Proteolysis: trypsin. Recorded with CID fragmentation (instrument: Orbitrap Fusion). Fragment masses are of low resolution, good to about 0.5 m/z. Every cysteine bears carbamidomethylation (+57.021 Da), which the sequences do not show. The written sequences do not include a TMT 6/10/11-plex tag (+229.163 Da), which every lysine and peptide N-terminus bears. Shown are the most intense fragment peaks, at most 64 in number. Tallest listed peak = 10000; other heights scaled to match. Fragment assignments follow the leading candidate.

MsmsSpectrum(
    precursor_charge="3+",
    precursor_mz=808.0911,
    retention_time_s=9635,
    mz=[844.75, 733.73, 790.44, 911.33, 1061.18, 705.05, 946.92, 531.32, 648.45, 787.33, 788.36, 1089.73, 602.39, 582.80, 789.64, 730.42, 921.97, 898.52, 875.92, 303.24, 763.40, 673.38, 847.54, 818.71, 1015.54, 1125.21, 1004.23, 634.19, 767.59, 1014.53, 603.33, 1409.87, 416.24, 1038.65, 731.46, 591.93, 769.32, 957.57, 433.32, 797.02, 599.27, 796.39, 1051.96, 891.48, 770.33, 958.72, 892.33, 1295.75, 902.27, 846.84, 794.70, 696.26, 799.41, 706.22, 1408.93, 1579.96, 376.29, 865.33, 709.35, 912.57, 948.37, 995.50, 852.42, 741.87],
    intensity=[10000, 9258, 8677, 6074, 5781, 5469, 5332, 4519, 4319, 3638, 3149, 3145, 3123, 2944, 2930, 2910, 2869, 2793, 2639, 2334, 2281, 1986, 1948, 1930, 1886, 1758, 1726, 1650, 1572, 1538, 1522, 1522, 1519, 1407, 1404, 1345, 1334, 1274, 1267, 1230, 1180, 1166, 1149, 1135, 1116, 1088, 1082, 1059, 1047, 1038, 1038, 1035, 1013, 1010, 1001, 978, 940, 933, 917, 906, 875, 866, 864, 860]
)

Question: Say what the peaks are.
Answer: 733.73: b12++, 911.33: b17++, 705.05: b11++, 946.92: b18++, 531.32: y5, 648.45: b10++, 787.33: y9, 602.39: y6, 730.42: y8, 303.24: y3, 763.40: b5, 673.38: y7, 818.71: b14++, 1004.23: b19++, 1014.53: y12, 603.33: y6 M+1, 416.24: y4, 1038.65: b7, 731.46: y8 M+1, 591.93: b9++, 957.57: y11, 891.48: b6, 1295.75: b10, 846.84: b15++

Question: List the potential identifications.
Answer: FDAAEQFSGLLGLGGGAADIGAR, secure

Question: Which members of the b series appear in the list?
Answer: b5, b6, b7, b9, b10, b11, b12, b14, b15, b17, b18 and b19.